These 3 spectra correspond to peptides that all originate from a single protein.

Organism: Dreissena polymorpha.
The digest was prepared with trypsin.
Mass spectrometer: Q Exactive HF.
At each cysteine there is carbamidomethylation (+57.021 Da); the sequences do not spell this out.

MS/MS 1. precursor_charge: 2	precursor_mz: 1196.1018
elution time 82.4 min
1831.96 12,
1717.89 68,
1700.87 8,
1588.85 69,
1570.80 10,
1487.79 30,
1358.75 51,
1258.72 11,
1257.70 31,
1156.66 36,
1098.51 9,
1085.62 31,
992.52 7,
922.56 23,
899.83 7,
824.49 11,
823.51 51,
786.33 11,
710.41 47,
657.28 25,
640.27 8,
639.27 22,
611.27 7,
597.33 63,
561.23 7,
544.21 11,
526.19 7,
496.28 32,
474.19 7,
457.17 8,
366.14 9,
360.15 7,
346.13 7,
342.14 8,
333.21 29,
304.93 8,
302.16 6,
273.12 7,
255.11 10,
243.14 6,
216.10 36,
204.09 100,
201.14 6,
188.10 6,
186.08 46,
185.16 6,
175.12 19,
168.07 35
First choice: NTGSNSLETETTAYVLLTYSVK
Confidence: 99%
Fragment matches: 188.10 = a2, 216.10 = b2, 243.14 = int LE, 255.11 = b3-H2O, 273.12 = b3, 333.21 = y3, 342.14 = b4-H2O, 346.13 = int GSNS, 360.15 = b4, 457.17 = b5-NH3, 474.19 = b5, 496.28 = y4, 544.21 = b6-NH3, 561.23 = b6, 597.33 = y5, 657.28 = b7-NH3, 710.41 = y6, 786.33 = b8-NH3, 823.51 = y7, 922.56 = y8, 1085.62 = y9, 1156.66 = y10, 1257.70 = y11, 1358.75 = y12, 1487.79 = y13, 1588.85 = y14, 1700.87 = y15-NH3, 1717.89 = y15

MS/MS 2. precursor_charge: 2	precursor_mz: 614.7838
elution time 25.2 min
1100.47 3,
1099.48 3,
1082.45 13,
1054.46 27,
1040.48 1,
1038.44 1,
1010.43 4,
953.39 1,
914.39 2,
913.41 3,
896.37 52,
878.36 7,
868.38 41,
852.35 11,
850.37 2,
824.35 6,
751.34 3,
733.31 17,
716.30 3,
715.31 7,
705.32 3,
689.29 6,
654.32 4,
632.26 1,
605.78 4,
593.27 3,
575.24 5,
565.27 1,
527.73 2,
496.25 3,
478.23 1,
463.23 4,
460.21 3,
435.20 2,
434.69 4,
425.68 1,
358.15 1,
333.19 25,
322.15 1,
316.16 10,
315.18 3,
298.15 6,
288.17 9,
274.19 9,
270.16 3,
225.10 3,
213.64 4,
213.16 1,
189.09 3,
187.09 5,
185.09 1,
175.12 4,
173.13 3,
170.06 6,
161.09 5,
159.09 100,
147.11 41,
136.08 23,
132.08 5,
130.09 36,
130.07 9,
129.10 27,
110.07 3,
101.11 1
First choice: TSDRDGTYWK
Confidence: 99%
Fragment matches: 101.11 = immonium K, 129.10 = y1-H2O, 130.09 = y1-NH3, 136.08 = immonium Y, 147.11 = y1, 159.09 = immonium W, 161.09 = a2, 189.09 = b2, 315.18 = y2-H2O, 316.16 = y2-NH3, 333.19 = y2, 358.15 = b7-H2O 2+, 460.21 = b4, 463.23 = y7 2+, 496.25 = y3, 575.24 = b5, 605.78 = precursor-H2O 2+, 632.26 = b6, 654.32 = y5, 705.32 = a7, 715.31 = b7-H2O, 733.31 = b7, 751.34 = y6-H2O, 868.38 = a8, 878.36 = b8-H2O, 896.37 = b8, 1040.48 = y8, 1054.46 = a9, 1082.45 = b9

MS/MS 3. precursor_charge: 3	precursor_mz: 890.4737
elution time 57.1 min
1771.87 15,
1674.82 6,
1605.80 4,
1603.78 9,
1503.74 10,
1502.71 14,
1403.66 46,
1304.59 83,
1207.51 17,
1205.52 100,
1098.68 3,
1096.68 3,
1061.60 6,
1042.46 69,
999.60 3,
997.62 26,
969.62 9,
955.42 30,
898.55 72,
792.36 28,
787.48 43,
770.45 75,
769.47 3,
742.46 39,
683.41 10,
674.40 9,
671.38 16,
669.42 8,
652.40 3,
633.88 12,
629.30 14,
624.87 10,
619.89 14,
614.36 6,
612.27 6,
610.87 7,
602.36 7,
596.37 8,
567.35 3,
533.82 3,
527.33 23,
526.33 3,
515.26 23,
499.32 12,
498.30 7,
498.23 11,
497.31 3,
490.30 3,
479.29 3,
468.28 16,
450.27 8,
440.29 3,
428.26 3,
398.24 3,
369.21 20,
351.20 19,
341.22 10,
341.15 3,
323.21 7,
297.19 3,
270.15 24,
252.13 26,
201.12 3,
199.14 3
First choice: RISAVSGVKPATVVVYSYYNPNER
Confidence: 99%
Fragment matches: 199.14 = int VV, 201.12 = int IS, 252.13 = int PAT-H2O, 270.15 = int PAT, 297.19 = int KPA, 341.15 = int PNE, 369.21 = int PATV, 398.24 = int KPAT, 428.26 = b4, 468.28 = int PATVV, 498.23 = y4-NH3, 498.30 = b10 2+, 515.26 = y4, 527.33 = b5, 533.82 = b11 2+, 567.35 = int PATVVV, 612.27 = y5-NH3, 614.36 = b6, 624.87 = b13-H2O 2+, 629.30 = y5, 633.88 = b13 2+, 671.38 = b7, 674.40 = b14-H2O 2+, 683.41 = b14 2+, 742.46 = a8, 770.45 = b8, 792.36 = y6, 898.55 = b9, 955.42 = y7, 1042.46 = y8, 1205.52 = y9, 1304.59 = y10, 1403.66 = y11, 1603.78 = y13, 1674.82 = y14, 1771.87 = y15

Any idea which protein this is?
Alpha-macroglobulin receptor-binding domain-containing protein (DPMN_108714, A0A9D4K9B6).

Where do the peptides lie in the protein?
TSDRDGTYWK (36-45), NTGSNSLETETTAYVLLTYSVK (46-67), RISAVSGVKPATVVVYSYYNPNER (271-294).

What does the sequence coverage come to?
17% of the protein: 56 of 332 residues.